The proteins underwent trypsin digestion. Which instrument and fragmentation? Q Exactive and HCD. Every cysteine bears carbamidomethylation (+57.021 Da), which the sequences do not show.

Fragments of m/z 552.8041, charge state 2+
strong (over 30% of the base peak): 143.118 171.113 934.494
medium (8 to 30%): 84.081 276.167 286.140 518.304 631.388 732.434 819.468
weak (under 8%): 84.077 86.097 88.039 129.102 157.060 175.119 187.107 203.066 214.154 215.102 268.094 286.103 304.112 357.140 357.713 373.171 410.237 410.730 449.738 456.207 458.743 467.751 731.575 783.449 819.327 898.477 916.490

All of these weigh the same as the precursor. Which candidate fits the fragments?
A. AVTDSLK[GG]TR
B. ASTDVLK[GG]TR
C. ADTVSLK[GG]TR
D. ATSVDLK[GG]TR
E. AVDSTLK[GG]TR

(E)
Matched b and y fragment ions: 7 for A, 4 for B, 4 for C, 4 for D and 12 for E.

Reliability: near certain
Interpreted peaks: 175.119 y1, 276.167 y2, 518.304 y3, 631.388 y4, 732.434 y5, 819.468 y6, 410.237 y6^2+, 934.494 y7, 467.751 y7^2+, 171.113 b2, 286.140 b3, 373.171 b4, 357.713 y5-18^2+, 916.490 y7-18, 458.743 y7-18^2+, 456.207 b5-18, 143.118 a2, 187.107 int(VD-28), 203.066 int(DS), 215.102 int(VD), 286.103 int(DST-18), 304.112 int(DST), 86.097 L/I immonium, 88.039 D immonium